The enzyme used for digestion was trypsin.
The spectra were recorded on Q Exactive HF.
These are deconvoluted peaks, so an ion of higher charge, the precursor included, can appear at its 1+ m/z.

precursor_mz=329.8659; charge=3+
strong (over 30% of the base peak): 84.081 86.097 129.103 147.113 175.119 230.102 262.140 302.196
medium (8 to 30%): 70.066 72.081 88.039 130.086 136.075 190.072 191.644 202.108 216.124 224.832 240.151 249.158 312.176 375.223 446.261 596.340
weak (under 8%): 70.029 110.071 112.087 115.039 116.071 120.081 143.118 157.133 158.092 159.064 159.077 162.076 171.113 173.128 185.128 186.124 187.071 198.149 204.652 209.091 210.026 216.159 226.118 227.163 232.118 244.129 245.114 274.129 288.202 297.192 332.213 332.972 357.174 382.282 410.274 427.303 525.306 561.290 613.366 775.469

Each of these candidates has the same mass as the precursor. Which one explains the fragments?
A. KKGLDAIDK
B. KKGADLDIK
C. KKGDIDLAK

Answer A: KKGLDAIDK. The matched b and y ions number 8 for A, 4 for B and 3 for C.

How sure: 0.99
Explained peaks: {"immonium K-NH3": 84.081, "immonium L/I": 86.097, "immonium D": 88.039, "b2²⁺": 129.103, "y1-NH3": 130.086, "y1": 147.113, "y2-H2O": 244.129, "y2-NH3": 245.114, "y2": 262.140, "b3-NH3": 297.192, "int. GLDA": 357.174, "y3": 375.223, "b4-NH3": 410.274, "b4": 427.303, "y4": 446.261, "b5-NH3": 525.306, "y5": 561.290, "b6-NH3": 596.340, "b6": 613.366}